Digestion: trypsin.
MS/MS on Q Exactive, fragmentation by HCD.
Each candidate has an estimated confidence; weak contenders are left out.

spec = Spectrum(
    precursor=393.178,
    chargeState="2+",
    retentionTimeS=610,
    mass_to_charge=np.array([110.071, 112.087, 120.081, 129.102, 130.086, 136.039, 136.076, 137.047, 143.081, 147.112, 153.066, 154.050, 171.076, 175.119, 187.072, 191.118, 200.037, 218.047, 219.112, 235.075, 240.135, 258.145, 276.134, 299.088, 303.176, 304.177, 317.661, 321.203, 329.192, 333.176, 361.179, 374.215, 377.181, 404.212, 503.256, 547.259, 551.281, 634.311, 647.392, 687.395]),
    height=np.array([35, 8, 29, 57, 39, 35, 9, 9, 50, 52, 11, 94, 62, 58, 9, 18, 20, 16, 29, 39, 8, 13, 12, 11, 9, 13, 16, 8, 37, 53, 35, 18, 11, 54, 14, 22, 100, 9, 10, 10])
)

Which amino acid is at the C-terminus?
Residue: lysine (K).

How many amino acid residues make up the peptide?
Its length is 7 residues.

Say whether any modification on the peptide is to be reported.
Yes, list oxidation on M2.

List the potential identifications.
SM[Oxidation]FAGEK (0.98)

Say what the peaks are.
120.08: immonium F
129.10: y(1)-H2O
130.09: y(1)-NH3
147.11: y(1)
171.08: b(2)-CH4SO
235.08: b(2)
258.15: y(2)-H2O
276.13: int FAG
333.18: y(3)
361.18: p-CH4SO++
404.21: y(4)
551.28: y(5)

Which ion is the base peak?
What appears at m/z 551.281 is y(5), namely the last 5 residues (FAGEK), charge 1+.

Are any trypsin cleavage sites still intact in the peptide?
No, none.

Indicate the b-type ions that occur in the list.
b2.